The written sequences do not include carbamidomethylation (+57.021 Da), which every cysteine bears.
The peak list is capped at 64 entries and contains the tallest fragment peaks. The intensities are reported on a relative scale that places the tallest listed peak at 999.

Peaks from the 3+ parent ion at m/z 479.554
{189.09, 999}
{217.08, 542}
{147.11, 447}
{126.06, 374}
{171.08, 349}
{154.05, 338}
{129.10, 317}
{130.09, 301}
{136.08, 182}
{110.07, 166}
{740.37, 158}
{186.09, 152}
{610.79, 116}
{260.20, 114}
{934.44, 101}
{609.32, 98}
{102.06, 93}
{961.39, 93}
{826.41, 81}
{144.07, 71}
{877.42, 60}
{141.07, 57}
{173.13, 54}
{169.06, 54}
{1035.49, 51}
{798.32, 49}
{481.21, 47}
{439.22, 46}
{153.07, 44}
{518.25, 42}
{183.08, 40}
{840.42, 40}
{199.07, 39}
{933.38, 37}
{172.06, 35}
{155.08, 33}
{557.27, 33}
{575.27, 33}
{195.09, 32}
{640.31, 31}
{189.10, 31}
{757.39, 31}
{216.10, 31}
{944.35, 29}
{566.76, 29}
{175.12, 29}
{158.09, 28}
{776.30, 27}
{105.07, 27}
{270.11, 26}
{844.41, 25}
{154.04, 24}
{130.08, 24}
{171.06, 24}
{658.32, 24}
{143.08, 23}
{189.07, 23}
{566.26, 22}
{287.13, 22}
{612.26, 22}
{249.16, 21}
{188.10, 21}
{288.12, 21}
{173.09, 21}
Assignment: SEANTGHMEGYIK
Posterior probability: 0.99
Modifications: none; Theoretical neutral mass: 1435.6402 Da; Explained intensity: 65%; Bond coverage: 9 of 12; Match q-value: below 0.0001; Source protein: Uncharacterized protein (LtaPh_3427800, A0A640KTJ7); Residues: 43-55; Species: Leishmania tarentolae; Neutral mass: 1435.640 Da; Order not shown by the fragments: S1-E2, E9-Y11
Assignments: 147.11 (y1 +K); 260.20 (y2 +I); 609.32 (y5 +EGY); 740.37 (y6 +M); 877.42 (y7 +H); 439.22 (y7++); 934.44 (y8 +G); 1035.49 (y9 +T); 518.25 (y9++); 575.27 (y10++ +N); 610.79 (y11++ +A); 217.08 (b2 +SE); 288.12 (b3 +A); 129.10 (y1-H2O); 130.09 (y1-NH3); 566.26 (y10-H2O++); 566.76 (y10-NH3++); 199.07 (b2-H2O); 270.11 (b3-H2O); 189.09 (a2); 158.09 (internal AN-CO); 186.09 (internal AN); 188.10 (internal NT-CO); 195.09 (internal GH); 216.10 (internal NT); 287.13 (internal ANT); 102.06 (Imm-E); 110.07 (Imm-H); 136.08 (Imm-Y)

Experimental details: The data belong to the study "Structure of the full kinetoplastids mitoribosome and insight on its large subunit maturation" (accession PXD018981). Species listed for the study: Leishmania tarentolae and Trypanosoma cruzi cruzi. The peptides come from proteins digested with trypsin. Run on Q Exactive, fragmented with HCD.